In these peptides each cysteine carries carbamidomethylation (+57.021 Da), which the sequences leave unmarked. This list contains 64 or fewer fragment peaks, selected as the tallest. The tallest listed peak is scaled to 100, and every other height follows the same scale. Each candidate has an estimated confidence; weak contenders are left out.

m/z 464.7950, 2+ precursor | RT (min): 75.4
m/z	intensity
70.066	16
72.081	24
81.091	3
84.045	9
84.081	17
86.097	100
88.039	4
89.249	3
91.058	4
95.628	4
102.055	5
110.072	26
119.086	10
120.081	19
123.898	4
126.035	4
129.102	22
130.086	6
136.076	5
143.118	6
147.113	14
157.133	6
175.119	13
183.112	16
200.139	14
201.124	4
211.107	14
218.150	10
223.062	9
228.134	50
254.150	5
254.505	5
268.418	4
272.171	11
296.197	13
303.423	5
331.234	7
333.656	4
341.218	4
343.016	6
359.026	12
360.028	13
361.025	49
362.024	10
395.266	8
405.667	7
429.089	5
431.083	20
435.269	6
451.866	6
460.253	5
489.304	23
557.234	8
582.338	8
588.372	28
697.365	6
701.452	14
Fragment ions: 147.113 (y1 +K), 218.150 (y2 +A), 331.234 (y3 +L), 489.304 (y5 +GT), 588.372 (y6 +V), 701.452 (y7 +I), 228.134 (b2 +LN), 341.218 (b3 +I), 129.102 (y1-H2O), 130.086 (y1-NH3), 201.124 (y2-NH3), 211.107 (b2-NH3), 200.139 (a2), 72.081 (Imm-V), 84.081 (Imm-K-NH3), 86.097 (Imm-L/I)
ID: LNIVGTLAK (0.99)
Formula: C42H77N11O12
Monoisotopic mass: 927.5753 Da
Mass error: +0.1 ppm
Backbone bonds with an ion: 6 of 8
Taxon: Bacillus atrophaeus
Precursor neutral mass: 927.575 Da

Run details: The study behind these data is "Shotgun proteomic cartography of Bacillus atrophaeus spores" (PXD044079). Material from Bacillus atrophaeus ATCC 9372 was analysed. Conditions of this sample: strain: ATCC 9372; material: spores; extract: SDS-PAGE single band, trypsin digest. Protease for the digest: trypsin. Mass spectrometer used: Q Exactive HF.